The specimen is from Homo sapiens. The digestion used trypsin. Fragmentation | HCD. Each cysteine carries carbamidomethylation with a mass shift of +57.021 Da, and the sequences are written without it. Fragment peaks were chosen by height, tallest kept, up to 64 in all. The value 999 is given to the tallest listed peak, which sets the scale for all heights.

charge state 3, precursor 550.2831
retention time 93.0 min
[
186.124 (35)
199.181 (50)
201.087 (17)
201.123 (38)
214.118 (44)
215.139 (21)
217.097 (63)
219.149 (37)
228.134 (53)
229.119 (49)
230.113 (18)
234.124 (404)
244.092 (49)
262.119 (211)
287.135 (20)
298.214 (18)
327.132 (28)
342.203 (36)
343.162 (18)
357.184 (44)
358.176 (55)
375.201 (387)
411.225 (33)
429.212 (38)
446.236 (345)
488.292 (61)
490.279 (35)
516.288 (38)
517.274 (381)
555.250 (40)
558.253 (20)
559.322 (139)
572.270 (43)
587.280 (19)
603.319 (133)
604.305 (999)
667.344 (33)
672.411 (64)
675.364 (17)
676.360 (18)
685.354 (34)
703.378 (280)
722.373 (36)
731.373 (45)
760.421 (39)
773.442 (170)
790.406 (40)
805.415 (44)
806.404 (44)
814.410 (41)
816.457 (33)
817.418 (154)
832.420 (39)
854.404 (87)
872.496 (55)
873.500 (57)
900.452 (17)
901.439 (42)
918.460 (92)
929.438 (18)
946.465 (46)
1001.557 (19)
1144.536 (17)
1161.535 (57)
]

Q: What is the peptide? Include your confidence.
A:
  NFILDQTNVSAAAQ(deam)R, probability 0.99

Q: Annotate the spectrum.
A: 604.305 y6, 234.124 a2, 375.201 b3, 517.274 y5, 446.236 y4, 703.378 y7, 262.119 b2, 817.418 y8, 603.319 b5, 918.460 y9, 488.292 b4, 358.176 b3-NH3, 244.092 DQ internal, 229.119 LD internal, 946.465 b8, 731.373 b6, 214.118 NV internal, 572.270 y11-H2O++, 901.439 y9-NH3, 814.410 b7-H2O, 832.420 b7, 429.212 y4-NH3, 201.123 LD-CO internal, 342.203 ILD internal, 186.124 NV-CO internal, 287.135 y2-NH3, 587.280 y6-NH3, 343.162 AAAQ(deam) internal, 230.113 QT internal, 929.438 b8-NH3, 900.452 y9-H2O, 1144.536 y11-NH3, 201.087 AQ(deam) internal

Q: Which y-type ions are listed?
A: y4, y5, y6, y7, y8 and y9.